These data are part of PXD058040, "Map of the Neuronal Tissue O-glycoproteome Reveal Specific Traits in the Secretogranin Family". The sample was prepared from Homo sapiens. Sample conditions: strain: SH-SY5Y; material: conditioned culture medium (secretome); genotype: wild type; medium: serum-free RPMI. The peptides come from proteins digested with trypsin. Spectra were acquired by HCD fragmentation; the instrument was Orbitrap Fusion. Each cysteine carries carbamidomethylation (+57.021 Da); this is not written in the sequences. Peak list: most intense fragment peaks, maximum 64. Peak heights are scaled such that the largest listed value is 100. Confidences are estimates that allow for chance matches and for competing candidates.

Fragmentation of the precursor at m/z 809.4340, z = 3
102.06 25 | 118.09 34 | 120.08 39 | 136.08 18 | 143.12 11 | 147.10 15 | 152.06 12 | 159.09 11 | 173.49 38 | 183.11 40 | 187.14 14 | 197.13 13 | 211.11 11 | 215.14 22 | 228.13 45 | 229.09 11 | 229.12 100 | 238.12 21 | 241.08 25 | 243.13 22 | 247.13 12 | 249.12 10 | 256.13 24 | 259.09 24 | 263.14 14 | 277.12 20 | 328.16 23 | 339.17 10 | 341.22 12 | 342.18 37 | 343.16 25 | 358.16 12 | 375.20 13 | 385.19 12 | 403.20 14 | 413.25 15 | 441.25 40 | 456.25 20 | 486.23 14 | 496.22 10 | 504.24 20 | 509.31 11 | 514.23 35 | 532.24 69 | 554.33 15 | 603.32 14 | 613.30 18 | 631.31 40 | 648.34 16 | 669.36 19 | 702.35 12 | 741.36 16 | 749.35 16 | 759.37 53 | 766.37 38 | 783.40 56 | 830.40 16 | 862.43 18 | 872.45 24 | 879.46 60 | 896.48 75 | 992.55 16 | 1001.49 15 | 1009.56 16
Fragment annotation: 229.12 is y2-H2O | 896.48 is b8 | 532.24 is internal PGTFE | 879.46 is b8-NH3 | 783.40 is b7 | 228.13 is b2 | 631.31 is internal PGTFEV | 441.25 is b4 | 120.08 is F immonium | 766.37 is b7-NH3 | 342.18 is b3 | 118.09 is y1 | 343.16 is internal IDN | 102.06 is E immonium | 256.13 is internal PGT | 328.16 is internal NNV | 238.12 is internal PGT-H2O | 504.24 is internal FEVQ | 456.25 is internal IDNL | 669.36 is b6 | 1009.56 is b9 | 992.55 is b9-NH3 | 554.33 is b5 | 413.25 is a4 | 403.20 is internal PGTF | 247.13 is y2 | 358.16 is y3-H2O | 341.22 is internal NLI | 211.11 is b2-NH3
Candidate: INNVIDNLIVAPGTFEVQIEEV
Confidence in the match: 0.90
Theoretical neutral mass: 2425.2741 Da
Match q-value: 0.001
Protein: Interleukin enhancer-binding factor 2 (ILF2, Q12905)
Species: Homo sapiens